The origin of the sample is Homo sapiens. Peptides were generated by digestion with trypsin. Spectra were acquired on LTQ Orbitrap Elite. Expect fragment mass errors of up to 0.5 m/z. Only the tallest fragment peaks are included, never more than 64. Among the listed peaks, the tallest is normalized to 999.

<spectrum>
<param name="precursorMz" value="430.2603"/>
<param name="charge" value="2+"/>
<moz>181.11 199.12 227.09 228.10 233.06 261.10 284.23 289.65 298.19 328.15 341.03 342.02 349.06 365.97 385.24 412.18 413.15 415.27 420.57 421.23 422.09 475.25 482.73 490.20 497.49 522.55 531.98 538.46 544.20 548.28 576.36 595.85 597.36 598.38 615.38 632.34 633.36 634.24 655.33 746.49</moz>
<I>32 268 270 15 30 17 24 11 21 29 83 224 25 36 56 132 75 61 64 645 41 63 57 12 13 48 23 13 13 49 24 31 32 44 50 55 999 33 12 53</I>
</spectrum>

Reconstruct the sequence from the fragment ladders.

The 2+ precursor at m/z 430.2603 corresponds to a neutral mass of 858.506 Da.

y ladder (C-terminus first), start = water + proton (19.018):
y? 181.11: +162.09 = a gap that this step does not resolve
y? 328.15: +147.04 = F
y? 475.25: +147.10 = F
y? 576.36: +101.11 = T
y? 633.36: +57.00 = G
y? 746.49: +113.13 = L/I
Step from the last y ion to MH+: 113.02 = L/I

b ions read from the N-terminal end; the starting point is a proton (1.007):
b2 227.09: +226.08 = possibly E + P, or L/I + L/I (order not shown)
b3 284.23: +57.14 = G
b4 385.24: +101.01 = T
MH+ minus water minus the last b ion: 456.26 = a gap that this step does not resolve

Partial sequence: LLGTFF[162.09]. L stands for leucine or isoleucine, which have the same mass.

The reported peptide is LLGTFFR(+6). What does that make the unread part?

- R(+6): calculated 162.121, observed 162.09
Calculated mass 858.506 Da; observed 858.506 Da.

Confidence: 0.99
Ions assigned:
y_1: 181.11
y_2: 328.15
y_3: 475.25
y_4: 576.36
y_5: 633.36
y_6: 746.49
b_2: 227.09
b_3: 284.23
b_4: 385.24
y_5-H2O: 615.38
a_2: 199.12
precursor-H2O²⁺: 421.23
y_5 isotope: 634.24